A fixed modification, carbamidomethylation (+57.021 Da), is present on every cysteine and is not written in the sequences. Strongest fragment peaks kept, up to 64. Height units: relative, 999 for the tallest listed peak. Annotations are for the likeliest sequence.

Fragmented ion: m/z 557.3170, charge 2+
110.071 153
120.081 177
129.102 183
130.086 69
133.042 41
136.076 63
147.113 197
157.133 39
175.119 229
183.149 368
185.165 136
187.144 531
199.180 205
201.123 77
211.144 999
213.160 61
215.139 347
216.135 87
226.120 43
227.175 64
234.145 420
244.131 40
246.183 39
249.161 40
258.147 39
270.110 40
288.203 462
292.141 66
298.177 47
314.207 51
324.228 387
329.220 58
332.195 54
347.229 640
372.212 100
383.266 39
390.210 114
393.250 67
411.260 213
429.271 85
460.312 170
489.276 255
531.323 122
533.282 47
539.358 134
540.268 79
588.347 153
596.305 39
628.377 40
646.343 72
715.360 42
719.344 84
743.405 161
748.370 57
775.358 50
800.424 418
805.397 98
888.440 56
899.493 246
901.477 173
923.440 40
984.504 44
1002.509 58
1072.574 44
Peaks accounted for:
* 175.119 = y1
* 187.144 = a2
* 215.139 = b2
* 226.120 = AAT-H2O internal
* 244.131 = AAT internal
* 270.110 = GPD internal
* 288.203 = y2
* 314.207 = b3
* 531.323 = y5
* 743.405 = y7
* 800.424 = y8
* 899.493 = y9
Best match: TLVGPDAATIR [near certain, 99%]
Bond coverage: 6 of 10; Taxon: Bos taurus; Observed mass: 1112.619 Da

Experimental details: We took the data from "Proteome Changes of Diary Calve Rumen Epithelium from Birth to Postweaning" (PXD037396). Organism of origin: Bos taurus. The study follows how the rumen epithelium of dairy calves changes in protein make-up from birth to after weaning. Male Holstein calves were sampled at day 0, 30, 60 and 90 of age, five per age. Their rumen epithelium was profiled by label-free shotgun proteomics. Conditions of this sample: strain: Holstein; material: rumen epithelium. Proteins were proteolysed with trypsin. Acquired on Q Exactive HF with HCD.